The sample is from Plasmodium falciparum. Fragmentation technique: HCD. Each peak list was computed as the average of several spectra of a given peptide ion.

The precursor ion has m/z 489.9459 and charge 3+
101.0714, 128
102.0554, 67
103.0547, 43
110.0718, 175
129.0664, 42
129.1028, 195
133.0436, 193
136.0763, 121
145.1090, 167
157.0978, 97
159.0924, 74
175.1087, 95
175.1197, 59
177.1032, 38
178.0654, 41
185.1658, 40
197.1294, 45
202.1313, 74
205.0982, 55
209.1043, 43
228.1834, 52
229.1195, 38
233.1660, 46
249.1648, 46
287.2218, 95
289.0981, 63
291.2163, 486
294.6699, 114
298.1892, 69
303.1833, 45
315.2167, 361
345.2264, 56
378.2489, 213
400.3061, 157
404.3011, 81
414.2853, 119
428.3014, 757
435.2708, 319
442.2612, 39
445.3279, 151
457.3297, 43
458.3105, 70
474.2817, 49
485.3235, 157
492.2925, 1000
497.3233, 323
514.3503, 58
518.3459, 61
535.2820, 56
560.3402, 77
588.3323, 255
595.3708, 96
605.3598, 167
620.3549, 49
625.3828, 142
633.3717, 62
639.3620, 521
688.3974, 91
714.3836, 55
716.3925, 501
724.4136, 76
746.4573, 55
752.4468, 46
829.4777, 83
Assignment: [iTRAQ4plex]-GLLC[Carbamidomethyl]QLFGGSK[iTRAQ4plex], confident, 99%
Molecular formula: C60[13C]6H110N16[15N]2O17S | Monoisotopic mass: 1466.8159 Da | Intensity explained: 62% | Order taken from the database: none
Ion assignments:
101.0714, 128 = immonium Q
102.0554, 67 = none
103.0547, 43 = none
110.0718, 175 = none
129.0664, 42 = none
129.1028, 195 = none
133.0436, 193 = immonium C(cam)
136.0763, 121 = none
145.1090, 167 = whole tag
157.0978, 97 = none
159.0924, 74 = none
175.1087, 95 = none
175.1197, 59 = none
177.1032, 38 = internal-FG-CO
178.0654, 41 = none
185.1658, 40 = none
197.1294, 45 = none
202.1313, 74 = b1
205.0982, 55 = internal-FG
209.1043, 43 = none
228.1834, 52 = none
229.1195, 38 = none
233.1660, 46 = none
249.1648, 46 = none
287.2218, 95 = a2
289.0981, 63 = internal-C[Carbamidomethyl]Q
291.2163, 486 = y1
294.6699, 114 = none
298.1892, 69 = none
303.1833, 45 = none
315.2167, 361 = b2
345.2264, 56 = none
378.2489, 213 = y2
400.3061, 157 = a3
404.3011, 81 = none
414.2853, 119 = none
428.3014, 757 = b3
435.2708, 319 = y3
442.2612, 39 = none
445.3279, 151 = none
457.3297, 43 = none
458.3105, 70 = none
474.2817, 49 = y4-H2O
485.3235, 157 = none
492.2925, 1000 = y4
497.3233, 323 = none
514.3503, 58 = none
518.3459, 61 = none
535.2820, 56 = none
560.3402, 77 = a4
588.3323, 255 = b4
595.3708, 96 = none
605.3598, 167 = none
620.3549, 49 = none
625.3828, 142 = none
633.3717, 62 = none
639.3620, 521 = y5
688.3974, 91 = a5
714.3836, 55 = none
716.3925, 501 = b5
724.4136, 76 = none
746.4573, 55 = none
752.4468, 46 = y6
829.4777, 83 = b6